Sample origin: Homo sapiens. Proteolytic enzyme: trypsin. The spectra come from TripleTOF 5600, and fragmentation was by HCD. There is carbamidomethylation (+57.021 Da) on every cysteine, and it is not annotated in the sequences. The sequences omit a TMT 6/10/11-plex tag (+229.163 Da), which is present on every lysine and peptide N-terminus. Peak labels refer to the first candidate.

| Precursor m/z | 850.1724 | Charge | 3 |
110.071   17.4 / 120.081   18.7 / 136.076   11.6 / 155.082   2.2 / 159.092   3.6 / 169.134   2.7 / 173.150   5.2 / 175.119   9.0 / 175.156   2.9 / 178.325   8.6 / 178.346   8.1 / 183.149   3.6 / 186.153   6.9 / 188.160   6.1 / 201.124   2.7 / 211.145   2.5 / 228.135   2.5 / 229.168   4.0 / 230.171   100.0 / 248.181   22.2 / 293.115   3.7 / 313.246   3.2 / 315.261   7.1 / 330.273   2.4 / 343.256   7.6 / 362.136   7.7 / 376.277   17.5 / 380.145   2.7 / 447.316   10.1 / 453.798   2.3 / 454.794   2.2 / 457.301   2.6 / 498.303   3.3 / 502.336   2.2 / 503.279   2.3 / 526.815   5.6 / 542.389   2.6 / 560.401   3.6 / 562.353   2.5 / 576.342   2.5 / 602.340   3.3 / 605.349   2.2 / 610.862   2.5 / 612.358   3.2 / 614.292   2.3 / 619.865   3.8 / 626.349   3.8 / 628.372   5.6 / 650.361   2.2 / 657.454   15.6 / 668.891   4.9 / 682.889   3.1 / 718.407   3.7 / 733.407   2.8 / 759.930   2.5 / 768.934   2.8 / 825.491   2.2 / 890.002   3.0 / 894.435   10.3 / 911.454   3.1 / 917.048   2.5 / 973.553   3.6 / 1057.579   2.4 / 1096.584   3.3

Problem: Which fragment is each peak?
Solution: 120.08 imm F; 230.17 whole tag; 315.26 a1; 343.26 b1; 376.28 y1; 447.32 y2; 542.39 y3-H2O; 560.40 y3; 602.34 int(EDK); 626.35 b6++; 650.36 b3; 657.45 y4; 682.89 b7++; 718.41 b8++; 759.93 b9-H2O++; 768.93 b9++; 890.00 b11++; 894.44 b5

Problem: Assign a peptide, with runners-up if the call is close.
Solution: ICFEDKIATLEIPLAK (confident)

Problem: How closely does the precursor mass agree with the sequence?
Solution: Against the calculated m/z of 850.1724, the error is 0.0 ppm.

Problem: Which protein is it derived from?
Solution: Titin (TTN, Q8WZ42), residues 4619 to 4634.